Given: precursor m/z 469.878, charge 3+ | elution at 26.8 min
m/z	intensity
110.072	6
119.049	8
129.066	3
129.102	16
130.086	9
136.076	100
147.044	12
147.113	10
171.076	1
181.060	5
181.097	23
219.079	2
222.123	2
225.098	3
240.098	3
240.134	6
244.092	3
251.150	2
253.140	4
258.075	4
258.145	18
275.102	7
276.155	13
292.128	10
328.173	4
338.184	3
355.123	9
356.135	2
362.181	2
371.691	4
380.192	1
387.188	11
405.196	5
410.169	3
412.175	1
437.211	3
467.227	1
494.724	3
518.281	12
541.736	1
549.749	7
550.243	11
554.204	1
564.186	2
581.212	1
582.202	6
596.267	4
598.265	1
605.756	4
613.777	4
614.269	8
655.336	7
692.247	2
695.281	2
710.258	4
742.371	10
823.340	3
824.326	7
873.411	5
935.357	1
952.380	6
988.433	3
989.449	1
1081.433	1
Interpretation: YQQN(+0.98)MSHLEEK
Probability correct: 98%
Modifications: deamidation on N4 | Elemental formula: C59H90N16O22S | Cleavages seen: 9 of 10 | Taxon: Homo sapiens | Order not shown by the fragments: Y1-Q2
Fragment annotation:
110.072	6	immonium H
119.049	8	?
129.066	3	?
129.102	16	y(1)-18
130.086	9	y(1)-17
136.076	100	immonium Y
147.044	12	?
147.113	10	y(1)
171.076	1	?
181.060	5	?
181.097	23	?
219.079	2	internal MS
222.123	2	?
225.098	3	internal SH
240.098	3	?
240.134	6	?
244.092	3	internal QN(+0.98)
251.150	2	internal HL
253.140	4	?
258.075	4	?
258.145	18	y(2)-18
275.102	7	b(2)-17
276.155	13	y(2)
292.128	10	b(2)
328.173	4	y(5)(2+)
338.184	3	internal SHL
355.123	9	?
356.135	2	internal MSH
362.181	2	internal HLE-18
371.691	4	y(6)(2+)
380.192	1	internal HLE
387.188	11	y(3)-18
405.196	5	y(3)
410.169	3	?
412.175	1	?
437.211	3	y(7)(2+)
467.227	1	internal SHLE
494.724	3	y(8)(2+)
518.281	12	y(4)
541.736	1	?
549.749	7	y(9)-18(2+)
550.243	11	y(9)-17(2+)
554.204	1	?
564.186	2	?
581.212	1	?
582.202	6	?
596.267	4	?
598.265	1	?
605.756	4	?
613.777	4	y(10)-18(2+)
614.269	8	y(10)-17(2+)
655.336	7	y(5)
692.247	2	?
695.281	2	?
710.258	4	?
742.371	10	y(6)
823.340	3	?
824.326	7	?
873.411	5	y(7)
935.357	1	?
952.380	6	?
988.433	3	y(8)
989.449	1	?
1081.433	1	?

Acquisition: The material is from Homo sapiens. Proteins were digested with trypsin. Fragmentation used: HCD.